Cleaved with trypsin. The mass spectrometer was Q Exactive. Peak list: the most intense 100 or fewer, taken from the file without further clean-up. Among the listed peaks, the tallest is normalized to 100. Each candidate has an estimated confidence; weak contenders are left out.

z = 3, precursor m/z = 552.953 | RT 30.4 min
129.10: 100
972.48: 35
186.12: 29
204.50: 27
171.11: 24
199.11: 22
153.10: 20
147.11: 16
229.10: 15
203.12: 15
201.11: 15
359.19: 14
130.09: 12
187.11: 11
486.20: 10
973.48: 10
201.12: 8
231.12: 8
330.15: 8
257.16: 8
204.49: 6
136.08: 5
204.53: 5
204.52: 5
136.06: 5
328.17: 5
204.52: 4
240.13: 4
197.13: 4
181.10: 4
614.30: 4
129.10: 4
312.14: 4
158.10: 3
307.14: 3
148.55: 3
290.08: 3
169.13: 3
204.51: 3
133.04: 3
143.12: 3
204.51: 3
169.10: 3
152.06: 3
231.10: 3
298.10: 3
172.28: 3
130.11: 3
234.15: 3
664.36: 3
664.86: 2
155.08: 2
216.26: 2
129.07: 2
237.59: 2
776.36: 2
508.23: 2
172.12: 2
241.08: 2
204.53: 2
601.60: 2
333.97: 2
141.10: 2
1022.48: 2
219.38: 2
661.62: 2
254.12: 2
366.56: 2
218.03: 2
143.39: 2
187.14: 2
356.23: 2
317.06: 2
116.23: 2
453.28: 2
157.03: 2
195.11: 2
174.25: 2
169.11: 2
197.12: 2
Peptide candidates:
  TPMVAGKPVC(cam)EKPDK (0.90)
Elemental formula: C71H121N19O22S2 | Cleavages seen: 6 of 14 | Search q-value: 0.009 | Measured neutral mass: 1655.837 Da
Matched peaks: 129.10 [y1-H2O], 130.09 [y1-NH3], 130.11 [y1-H2O isotope], 133.04 [Imm-C(cam)], 147.11 [y1], 171.11 [a2], 172.12 [a2 isotope], 181.10 [b2-H2O], 199.11 [b2], 257.16 [int(AGK)], 312.14 [b3-H2O], 328.17 [int(PMV)], 330.15 [b3], 356.23 [int(VAGK)], 359.19 [y3], 486.20 [int(PVC(cam)E)], 614.30 [int(PVC(cam)EK)], 664.36 [y12^2+], 664.86 [y12^2+ isotope], 776.36 [y6], 972.48 [y8], 973.48 [y8 isotope]